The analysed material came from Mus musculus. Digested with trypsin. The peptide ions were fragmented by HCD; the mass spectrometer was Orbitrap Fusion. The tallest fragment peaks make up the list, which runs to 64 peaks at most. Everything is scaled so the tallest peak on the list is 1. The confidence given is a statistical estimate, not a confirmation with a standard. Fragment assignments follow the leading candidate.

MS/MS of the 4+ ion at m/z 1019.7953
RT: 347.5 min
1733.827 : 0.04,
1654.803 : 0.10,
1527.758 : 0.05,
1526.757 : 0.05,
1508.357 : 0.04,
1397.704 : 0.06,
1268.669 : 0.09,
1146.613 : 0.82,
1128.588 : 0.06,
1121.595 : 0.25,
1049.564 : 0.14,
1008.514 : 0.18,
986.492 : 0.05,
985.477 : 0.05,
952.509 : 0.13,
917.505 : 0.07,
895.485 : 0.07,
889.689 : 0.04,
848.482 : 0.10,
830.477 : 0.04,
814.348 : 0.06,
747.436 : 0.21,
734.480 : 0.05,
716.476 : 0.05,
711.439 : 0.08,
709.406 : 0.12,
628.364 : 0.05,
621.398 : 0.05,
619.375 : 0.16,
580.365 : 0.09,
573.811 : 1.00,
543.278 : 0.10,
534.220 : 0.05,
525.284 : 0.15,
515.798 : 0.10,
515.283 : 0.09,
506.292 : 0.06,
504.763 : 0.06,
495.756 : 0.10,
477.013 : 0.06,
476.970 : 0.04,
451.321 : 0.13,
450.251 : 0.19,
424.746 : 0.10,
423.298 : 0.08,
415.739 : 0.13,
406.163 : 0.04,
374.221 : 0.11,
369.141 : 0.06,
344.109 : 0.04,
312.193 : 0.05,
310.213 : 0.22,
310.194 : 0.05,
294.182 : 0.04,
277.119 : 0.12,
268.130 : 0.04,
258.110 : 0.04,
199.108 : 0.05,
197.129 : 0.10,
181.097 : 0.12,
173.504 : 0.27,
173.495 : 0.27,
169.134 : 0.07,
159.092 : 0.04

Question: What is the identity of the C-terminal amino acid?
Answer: Lysine (K)

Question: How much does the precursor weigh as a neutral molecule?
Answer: 4075.152 Da, i.e. (m/z − 1.00728) × 4.

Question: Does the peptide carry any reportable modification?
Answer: Yes; a TMTpro tag on the N-terminus, carbamidomethylation on C7 and a TMTpro tag on K32.

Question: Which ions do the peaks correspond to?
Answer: 451.32 y1 +K[TMTpro], 580.37 y2 +E, 709.41 y3 +E, 895.49 y4 +W, 952.51 y5 +G, 1049.56 y6 +P, 525.28 y6^2+, 1146.61 y7 +P, 573.81 y7^2+, 506.29 b3 +[TMTpro]-GGS, 619.38 b4 +L, 747.44 b5 +Q, 848.48 b6 +T, 1008.51 b7 +C[Carbamidomethyl], 1121.60 b8 +I, 1268.67 b9 +F, 1397.70 b10 +E, 1526.76 b11 +E, 1654.80 b12 +Q, 830.48 b6-H2O, 169.13 int PV-CO, 181.10 int PT-H2O, 197.13 int PV, 199.11 int PT, 258.11 int EQ, 277.12 int FE, 294.18 int PTL-H2O, 310.21 int LPV, 312.19 int PTL, 406.16 int FEE, 423.30 int LPVL, 534.22 int FEEQ, 543.28 int PTSSGL, 621.40 int PTLPVL, 159.09 W immonium, 1527.76 b11 M+1

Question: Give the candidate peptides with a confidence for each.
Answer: [TMTpro]-GGSLQTC[Carbamidomethyl]IFEEQPTLPVLLPTSSGLPPGWEEK[TMTpro] (0.99)

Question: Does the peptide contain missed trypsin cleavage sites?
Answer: The peptide contains none.

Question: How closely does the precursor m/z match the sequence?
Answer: That is an error of +1.2 ppm, since the calculated m/z is 1019.7941.

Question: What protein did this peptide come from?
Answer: E3 ubiquitin-protein ligase NEDD4 (Nedd4, P46935), residues 383 to 414.